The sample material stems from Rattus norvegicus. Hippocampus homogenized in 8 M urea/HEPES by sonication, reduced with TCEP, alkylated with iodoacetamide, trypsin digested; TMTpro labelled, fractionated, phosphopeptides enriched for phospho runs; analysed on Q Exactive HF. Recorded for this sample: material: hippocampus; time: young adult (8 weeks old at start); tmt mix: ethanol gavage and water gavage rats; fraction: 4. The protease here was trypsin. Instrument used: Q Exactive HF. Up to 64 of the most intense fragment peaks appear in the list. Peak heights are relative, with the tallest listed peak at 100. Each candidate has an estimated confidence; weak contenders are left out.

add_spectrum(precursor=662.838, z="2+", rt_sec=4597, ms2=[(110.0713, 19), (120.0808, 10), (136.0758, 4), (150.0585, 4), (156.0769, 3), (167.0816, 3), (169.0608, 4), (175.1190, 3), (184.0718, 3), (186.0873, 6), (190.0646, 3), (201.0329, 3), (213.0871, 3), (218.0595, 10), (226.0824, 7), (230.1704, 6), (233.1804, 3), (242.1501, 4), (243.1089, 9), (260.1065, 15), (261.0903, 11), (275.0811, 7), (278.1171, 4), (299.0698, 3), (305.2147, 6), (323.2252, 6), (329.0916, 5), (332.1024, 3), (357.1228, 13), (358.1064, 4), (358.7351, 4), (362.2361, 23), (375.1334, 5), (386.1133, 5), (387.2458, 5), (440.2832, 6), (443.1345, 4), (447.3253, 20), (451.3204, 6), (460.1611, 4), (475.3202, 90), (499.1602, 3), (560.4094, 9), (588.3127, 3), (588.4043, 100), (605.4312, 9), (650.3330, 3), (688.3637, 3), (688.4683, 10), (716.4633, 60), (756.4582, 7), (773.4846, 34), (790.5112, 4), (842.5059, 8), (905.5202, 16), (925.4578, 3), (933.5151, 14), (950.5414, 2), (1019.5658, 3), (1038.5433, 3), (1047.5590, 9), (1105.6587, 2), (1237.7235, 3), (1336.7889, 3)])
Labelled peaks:
  150.0585 y1
  278.1171 y2
  362.2361 b1
  475.3202 b2
  588.4043 b3
  716.4633 b4
  773.4846 b5
  933.5151 b6
  1047.5590 b7
  260.1065 y2-H2O
  261.0903 y2-NH3
  375.1334 y3-NH3
  756.4582 b5-NH3
  447.3253 a2
  560.4094 a3
  688.4683 a4
  905.5202 a6
  1019.5658 a7
  186.0873 internal-QG
  190.0646 internal-GC[Carbamidomethyl]-CO
  218.0595 internal-GC[Carbamidomethyl]
  242.1501 internal-LQ
  243.1089 internal-NQ
  275.0811 internal-C[Carbamidomethyl]N
  332.1024 internal-GC[Carbamidomethyl]N
  460.1611 internal-QGC[Carbamidomethyl]N
  305.2147 tag ion
Possible sequences:
#1 [TMTpro]-GILQGC[Carbamidomethyl]NQM (very strong)
Modifications: a TMTpro tag on the N-terminus and carbamidomethylation on C6
Chemical formula: C48[13C]7H94N14[15N]2O17S2
Theoretical neutral mass: 1323.6600 Da
Bond coverage: 8 of 8
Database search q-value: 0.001
Protein match: Glutamate decarboxylase 1 (Gad1, P18088)
Location: 421-429
Species: Rattus norvegicus
Measured neutral mass: 1323.661 Da
Peptide ends: one end was not made by the enzyme